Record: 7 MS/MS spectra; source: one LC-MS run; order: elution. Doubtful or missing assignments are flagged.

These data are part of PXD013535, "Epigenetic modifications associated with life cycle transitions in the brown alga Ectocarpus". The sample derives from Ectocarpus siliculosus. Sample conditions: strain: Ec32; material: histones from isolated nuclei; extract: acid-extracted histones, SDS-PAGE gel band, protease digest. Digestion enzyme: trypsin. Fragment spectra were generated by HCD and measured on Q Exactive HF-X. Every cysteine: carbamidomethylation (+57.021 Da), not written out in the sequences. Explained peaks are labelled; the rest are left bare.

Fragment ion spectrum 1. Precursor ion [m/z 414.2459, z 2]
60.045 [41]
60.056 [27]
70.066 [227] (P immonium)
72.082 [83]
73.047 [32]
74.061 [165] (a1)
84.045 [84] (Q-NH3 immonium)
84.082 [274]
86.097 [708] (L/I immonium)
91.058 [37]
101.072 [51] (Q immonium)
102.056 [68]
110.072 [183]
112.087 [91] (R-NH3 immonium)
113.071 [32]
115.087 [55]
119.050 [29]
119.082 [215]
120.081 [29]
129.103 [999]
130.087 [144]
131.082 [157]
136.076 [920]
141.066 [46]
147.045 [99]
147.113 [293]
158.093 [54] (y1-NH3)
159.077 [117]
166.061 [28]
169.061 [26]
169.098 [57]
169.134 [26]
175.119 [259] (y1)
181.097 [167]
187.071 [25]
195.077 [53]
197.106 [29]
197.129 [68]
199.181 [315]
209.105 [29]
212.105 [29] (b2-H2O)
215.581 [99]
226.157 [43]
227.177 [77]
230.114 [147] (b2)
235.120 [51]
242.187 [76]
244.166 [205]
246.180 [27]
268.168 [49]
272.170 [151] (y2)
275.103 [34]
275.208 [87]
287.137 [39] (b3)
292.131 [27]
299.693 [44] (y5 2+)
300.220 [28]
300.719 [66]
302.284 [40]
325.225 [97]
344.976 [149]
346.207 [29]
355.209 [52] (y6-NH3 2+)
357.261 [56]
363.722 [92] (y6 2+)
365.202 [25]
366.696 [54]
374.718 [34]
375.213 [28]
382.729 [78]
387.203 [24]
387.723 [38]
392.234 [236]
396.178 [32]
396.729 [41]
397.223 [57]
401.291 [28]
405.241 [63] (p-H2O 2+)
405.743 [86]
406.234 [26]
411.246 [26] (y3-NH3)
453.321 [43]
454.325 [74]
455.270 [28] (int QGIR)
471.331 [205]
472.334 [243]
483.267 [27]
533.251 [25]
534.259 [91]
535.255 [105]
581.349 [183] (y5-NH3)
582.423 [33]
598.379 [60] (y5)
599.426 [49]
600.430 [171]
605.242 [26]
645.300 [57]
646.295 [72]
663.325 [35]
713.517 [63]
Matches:
1. TQGIRPR	0.40

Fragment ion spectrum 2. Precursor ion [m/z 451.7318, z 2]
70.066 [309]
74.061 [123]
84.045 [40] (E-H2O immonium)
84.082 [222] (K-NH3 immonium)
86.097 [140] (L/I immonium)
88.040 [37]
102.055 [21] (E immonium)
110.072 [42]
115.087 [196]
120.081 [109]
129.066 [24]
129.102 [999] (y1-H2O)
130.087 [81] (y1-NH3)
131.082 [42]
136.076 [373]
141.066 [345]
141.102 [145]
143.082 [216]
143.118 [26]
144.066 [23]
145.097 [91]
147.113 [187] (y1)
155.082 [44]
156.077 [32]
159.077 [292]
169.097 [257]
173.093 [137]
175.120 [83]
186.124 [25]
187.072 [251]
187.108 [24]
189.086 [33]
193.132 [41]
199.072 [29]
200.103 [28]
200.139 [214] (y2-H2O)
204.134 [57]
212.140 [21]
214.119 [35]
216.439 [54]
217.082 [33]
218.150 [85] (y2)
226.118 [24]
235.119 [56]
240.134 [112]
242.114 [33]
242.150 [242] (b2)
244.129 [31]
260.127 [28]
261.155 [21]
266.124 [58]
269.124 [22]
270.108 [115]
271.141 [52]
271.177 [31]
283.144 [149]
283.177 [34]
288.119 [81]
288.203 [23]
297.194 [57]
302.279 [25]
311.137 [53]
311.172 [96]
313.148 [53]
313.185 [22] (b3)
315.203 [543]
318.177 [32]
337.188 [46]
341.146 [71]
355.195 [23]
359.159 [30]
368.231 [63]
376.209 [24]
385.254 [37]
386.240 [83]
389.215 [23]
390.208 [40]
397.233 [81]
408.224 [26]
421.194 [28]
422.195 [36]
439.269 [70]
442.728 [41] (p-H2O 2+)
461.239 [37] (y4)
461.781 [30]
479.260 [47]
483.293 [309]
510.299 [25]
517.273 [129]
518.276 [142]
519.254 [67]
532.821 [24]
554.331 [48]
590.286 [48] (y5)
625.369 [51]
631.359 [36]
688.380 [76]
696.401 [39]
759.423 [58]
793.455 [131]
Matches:
1. QLAENEAK	0.60
Probably mixed in: ADTAAKPAAAPAPAK, charge 3, m/z 450.92; its peaks: b2 at 187.07 | b3 at 288.12 | y3 at 315.20 | b4 at 359.16 | y4 at 386.24 | y5 at 483.29 | y6 at 554.33 | y7 at 625.37 | y8 at 696.40 | y9 at 793.46

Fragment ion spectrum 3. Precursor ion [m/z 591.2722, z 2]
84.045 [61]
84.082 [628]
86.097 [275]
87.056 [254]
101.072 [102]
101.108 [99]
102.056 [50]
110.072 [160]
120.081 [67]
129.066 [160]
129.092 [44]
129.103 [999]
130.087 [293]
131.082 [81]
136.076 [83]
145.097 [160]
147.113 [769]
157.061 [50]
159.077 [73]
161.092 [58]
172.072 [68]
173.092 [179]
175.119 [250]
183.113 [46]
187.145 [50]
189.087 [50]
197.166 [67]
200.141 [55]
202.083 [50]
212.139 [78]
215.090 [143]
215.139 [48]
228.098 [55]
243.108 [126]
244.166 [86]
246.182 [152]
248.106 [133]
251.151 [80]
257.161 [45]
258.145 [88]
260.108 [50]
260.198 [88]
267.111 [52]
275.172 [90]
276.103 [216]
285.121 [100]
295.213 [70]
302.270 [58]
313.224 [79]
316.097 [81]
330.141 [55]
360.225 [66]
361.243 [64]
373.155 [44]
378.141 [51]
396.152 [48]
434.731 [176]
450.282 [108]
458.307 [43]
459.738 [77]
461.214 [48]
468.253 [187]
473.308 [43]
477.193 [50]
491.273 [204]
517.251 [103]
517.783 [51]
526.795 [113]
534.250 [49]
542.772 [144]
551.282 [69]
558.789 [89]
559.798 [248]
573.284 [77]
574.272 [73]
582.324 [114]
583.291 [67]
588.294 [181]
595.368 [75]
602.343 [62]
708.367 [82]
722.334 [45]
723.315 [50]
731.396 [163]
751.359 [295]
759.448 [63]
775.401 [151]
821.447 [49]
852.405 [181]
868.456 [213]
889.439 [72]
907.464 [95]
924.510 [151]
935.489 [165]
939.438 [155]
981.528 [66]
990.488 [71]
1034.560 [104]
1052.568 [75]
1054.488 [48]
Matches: unassigned
A peptide near this m/z would explain some peaks: KALHEEINVK, charge 2, m/z 590.84; its peaks: y1 at 147.11 | b2 at 200.14 | y2 at 246.18 | b3 at 313.22 | y3 at 360.23 | b4 at 450.28 | y4 at 473.31 | b6 at 708.37 | y6 at 731.40 | b7 at 821.45 | y7 at 868.46 | b8 at 935.49 | b9 at 1034.56 | y9 at 1052.57

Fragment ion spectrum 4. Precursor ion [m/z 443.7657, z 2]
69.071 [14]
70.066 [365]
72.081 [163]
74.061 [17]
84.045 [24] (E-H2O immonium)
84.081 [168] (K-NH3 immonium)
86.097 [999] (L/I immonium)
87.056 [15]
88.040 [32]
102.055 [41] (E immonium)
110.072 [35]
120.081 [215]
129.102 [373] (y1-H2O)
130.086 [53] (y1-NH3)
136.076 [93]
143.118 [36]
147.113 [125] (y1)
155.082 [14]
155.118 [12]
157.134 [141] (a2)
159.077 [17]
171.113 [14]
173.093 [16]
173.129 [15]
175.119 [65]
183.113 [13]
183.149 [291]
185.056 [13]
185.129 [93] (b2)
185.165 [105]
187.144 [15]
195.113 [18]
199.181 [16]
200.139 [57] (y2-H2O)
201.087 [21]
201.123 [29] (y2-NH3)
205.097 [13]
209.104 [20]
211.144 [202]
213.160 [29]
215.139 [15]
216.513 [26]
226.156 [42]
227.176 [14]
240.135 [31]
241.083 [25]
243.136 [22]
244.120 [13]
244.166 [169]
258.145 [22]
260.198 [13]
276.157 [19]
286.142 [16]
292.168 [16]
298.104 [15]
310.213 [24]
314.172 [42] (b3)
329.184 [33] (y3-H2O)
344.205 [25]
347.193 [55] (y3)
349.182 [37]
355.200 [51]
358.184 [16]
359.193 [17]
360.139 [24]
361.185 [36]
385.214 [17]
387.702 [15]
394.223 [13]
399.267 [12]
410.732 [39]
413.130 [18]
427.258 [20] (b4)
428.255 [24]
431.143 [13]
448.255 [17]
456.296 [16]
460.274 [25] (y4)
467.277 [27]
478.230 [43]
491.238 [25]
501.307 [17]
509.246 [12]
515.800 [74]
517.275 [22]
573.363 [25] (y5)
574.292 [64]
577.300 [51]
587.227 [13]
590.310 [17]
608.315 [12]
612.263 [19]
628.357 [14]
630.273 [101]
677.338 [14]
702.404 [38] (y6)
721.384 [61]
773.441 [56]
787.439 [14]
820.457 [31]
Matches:
1. ALEILEAK	0.60
Probably mixed in: AHGGVSVFGGVGER, charge 3, m/z 443.56; its peaks: y1 at 175.12 | b2 at 209.10 | y3 at 361.19 | b6 at 509.25 | y5 at 517.28 | y6 at 574.29 | b7 at 608.32

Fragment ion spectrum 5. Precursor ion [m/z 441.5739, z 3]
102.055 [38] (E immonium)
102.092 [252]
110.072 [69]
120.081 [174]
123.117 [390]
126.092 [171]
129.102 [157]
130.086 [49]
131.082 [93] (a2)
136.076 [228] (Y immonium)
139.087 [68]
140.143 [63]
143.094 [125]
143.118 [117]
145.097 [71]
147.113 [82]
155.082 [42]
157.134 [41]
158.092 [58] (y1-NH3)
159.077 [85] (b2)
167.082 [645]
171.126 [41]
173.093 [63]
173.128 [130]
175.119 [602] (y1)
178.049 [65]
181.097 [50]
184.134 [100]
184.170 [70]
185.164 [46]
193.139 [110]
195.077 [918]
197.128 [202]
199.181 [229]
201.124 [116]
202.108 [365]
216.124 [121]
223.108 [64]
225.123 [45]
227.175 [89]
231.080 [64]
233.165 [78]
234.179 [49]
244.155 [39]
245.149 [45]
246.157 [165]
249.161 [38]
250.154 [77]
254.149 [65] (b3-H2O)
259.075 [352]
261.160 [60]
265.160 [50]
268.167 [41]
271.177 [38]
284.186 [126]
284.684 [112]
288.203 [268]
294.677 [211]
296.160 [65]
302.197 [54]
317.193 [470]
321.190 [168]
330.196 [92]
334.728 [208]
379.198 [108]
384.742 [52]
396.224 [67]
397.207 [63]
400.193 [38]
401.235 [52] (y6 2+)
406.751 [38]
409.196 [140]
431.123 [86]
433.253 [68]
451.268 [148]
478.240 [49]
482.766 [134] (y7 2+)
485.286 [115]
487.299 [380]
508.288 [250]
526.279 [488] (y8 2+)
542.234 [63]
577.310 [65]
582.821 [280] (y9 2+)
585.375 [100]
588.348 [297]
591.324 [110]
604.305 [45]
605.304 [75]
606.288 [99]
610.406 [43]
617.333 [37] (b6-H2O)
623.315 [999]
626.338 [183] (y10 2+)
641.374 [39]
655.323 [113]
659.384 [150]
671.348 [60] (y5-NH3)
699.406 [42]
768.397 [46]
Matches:
1. ASLSYLEEVRR	0.95
Mods: none
Protein's organism: Ectocarpus siliculosus

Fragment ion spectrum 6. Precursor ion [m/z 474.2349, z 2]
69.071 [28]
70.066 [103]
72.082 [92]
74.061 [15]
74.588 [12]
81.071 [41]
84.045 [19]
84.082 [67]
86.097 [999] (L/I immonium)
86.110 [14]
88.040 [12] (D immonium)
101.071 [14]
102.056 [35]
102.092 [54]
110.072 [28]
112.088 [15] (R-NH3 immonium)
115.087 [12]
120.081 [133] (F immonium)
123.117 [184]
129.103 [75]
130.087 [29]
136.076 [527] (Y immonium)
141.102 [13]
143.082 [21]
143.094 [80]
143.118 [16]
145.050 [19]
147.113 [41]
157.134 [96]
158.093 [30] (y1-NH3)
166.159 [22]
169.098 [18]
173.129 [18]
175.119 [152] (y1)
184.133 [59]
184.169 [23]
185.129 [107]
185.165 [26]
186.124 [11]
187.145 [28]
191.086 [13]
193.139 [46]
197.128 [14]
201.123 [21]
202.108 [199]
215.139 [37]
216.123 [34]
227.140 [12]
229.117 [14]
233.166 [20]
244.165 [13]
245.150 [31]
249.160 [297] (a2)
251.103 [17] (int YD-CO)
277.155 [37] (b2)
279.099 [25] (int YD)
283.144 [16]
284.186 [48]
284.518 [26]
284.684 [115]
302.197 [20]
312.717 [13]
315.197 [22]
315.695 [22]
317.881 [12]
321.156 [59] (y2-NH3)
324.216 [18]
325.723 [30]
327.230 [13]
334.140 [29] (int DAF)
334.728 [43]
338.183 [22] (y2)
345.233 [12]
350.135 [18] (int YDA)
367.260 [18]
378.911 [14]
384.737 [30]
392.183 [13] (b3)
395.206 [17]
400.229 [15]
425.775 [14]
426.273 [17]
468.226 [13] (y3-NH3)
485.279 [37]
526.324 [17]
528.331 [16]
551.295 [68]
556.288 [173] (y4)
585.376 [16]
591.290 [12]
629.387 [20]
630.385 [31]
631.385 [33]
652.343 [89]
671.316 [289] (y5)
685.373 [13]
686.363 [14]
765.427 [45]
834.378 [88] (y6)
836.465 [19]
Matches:
1. IYDAFYR	0.50

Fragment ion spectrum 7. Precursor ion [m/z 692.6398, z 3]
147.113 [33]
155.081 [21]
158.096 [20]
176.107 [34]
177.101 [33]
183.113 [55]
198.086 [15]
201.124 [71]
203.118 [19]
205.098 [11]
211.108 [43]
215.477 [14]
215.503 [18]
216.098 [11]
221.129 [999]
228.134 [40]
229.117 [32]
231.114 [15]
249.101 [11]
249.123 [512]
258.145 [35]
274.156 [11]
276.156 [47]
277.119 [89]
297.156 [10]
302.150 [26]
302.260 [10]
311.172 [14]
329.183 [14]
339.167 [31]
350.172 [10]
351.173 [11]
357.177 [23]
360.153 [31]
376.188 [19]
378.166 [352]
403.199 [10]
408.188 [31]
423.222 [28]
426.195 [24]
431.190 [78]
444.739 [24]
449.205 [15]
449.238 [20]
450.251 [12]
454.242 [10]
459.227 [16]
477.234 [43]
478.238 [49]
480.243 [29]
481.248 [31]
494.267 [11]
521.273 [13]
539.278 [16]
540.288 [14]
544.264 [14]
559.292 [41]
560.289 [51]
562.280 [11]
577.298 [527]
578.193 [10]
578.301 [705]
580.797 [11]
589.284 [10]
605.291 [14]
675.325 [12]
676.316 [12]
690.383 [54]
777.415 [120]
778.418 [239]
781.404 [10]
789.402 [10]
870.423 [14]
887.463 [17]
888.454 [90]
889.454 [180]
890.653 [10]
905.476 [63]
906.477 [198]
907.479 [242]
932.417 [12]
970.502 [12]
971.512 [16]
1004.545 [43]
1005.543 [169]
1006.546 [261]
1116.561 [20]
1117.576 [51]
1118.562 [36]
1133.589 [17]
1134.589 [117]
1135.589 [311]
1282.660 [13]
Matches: no confident match
A peptide near this m/z would explain some peaks: TFEVQSLPGFEK, charge 2, m/z 691.35; its peaks: y1 at 147.11 | b2 at 249.12 | y2 at 276.16 | b3 at 378.17 | y3 at 423.22 | b4 at 477.23 | y4 at 480.24 | y5 at 577.30 | b5 at 605.29 | y6 at 690.38 | y7 at 777.42 | y8 at 905.48 | y9 at 1004.55 | y10 at 1133.59